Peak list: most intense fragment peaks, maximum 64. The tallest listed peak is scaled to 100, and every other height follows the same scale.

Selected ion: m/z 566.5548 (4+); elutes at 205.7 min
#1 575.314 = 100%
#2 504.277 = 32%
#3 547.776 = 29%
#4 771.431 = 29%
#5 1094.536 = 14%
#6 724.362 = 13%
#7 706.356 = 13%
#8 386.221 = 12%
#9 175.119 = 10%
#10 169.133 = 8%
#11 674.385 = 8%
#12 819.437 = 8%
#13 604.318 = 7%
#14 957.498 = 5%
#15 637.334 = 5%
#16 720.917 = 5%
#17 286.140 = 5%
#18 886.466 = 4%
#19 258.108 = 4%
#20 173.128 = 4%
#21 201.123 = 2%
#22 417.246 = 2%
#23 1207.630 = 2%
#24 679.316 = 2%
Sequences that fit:
#1 IADHSISIQELVADPVASIER (very high, 99%)
Modified residues: none; Elemental formula: C98H163N27O34; Monoisotopic mass: 2262.1856 Da; Cleavages seen: 12 of 20; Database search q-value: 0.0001; From protein: Bifunctional protein PutA (putA, Q88D80); Protein positions: 568-588; Organism: Pseudomonas putida; Precursor neutral mass: 2262.190 Da
Explained peaks: y5 575.314, y4 504.277, b10(2+) 547.776, y7 771.431, b10 1094.536, b7 724.362, b7-H2O 706.356, y7(2+) 386.221, y1 175.119, y6 674.385, b8-H2O 819.437, b11(2+) 604.318, y9 957.498, b6 637.334, int. VAD 286.140, y8 886.466, int. QE 258.108, int. SI-CO 173.128, int. SI 201.123, y3 417.246, b11 1207.630

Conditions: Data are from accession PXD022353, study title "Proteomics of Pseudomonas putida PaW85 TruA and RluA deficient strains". The material is from Pseudomonas putida KT2440. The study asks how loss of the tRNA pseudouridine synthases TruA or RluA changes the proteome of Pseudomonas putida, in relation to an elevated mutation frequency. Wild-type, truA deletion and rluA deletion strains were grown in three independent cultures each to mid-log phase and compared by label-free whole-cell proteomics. Conditions of this sample: strain: PaW85 (KT2440 isogenic); material: whole cells; genotype: truA deletion; medium: M9 glucose + casamino acids; time: mid-log phase. Protease for the digest: trypsin. Instrument used: LTQ Orbitrap XL.